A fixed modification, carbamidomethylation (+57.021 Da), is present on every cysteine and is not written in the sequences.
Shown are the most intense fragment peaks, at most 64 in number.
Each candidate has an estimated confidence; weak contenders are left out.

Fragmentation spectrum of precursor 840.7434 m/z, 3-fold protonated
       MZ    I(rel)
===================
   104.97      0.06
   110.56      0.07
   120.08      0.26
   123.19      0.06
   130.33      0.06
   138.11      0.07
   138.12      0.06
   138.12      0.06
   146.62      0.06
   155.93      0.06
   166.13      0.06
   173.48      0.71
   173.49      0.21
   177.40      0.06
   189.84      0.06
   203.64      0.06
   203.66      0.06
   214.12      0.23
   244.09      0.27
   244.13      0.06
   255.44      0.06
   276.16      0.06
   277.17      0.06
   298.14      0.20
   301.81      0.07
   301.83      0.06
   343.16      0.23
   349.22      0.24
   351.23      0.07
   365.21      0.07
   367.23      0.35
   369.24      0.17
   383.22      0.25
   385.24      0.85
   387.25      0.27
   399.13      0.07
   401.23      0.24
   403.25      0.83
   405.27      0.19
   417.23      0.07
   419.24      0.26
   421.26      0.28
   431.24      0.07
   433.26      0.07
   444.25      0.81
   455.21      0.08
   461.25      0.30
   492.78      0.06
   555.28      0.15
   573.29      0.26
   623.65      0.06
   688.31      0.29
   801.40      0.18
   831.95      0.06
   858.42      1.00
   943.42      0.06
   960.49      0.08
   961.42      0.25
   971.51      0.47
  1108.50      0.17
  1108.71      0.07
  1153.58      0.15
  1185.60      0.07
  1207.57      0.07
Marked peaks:
  276.16 y2 +EK
  444.25 y4 +PA
  573.29 y5 +E
  688.31 y6 +D
  801.40 y7 +L
  858.42 y8 +G
  971.51 y9 +L
  1185.60 y11 +DV
  214.12 b3 +GGV
  1108.50 b11
  1207.57 b12 +V
  555.28 y5-H2O
  943.42 b10-H2O
  298.14 internal EPA
  343.16 internal VQD
  455.21 internal LDEP
  120.08 immonium F
Top hit: GGVLGDEDAFFVQDVLGLDEPAEK (confident)
Modifications: none; Theoretical neutral mass: 2519.2068 Da; Precursor error: +0.6 ppm; Bonds covered: 11 of 23; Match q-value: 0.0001; Source protein: Cobyrinic acid a,c-diamide synthase family protein (DVU_1438, Q72C46); Location: 48-71; Species: Nitratidesulfovibrio vulgaris; Stretches of unproven order: G1-V3, L4-F11, D14-V15, P21-A22, E23-K24

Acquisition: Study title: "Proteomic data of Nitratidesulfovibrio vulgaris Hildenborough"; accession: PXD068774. Sample species: Nitratidesulfovibrio vulgaris str. Hildenborough. Cell pellets freeze-thaw lysed, deoxycholate, DTT/IAA, in-solution trypsin digestion, BSA spike, C18 ziptip desalting; nanoLC C18 120-min gradient, Orbitrap Fusion positive mode, CID MS2 in ion trap, label-free. Sample conditions: strain: Hildenborough DSM 644; material: whole cell pellet; treatment: no sulfamethoxazole; dose: 0 µM; medium: hydrogen, acetate, sulfate; time: day 31, late stationary phase; extract: tryptic digest of crude extract. Protein cleavage by trypsin. Which instrument and fragmentation? Orbitrap Fusion and HCD.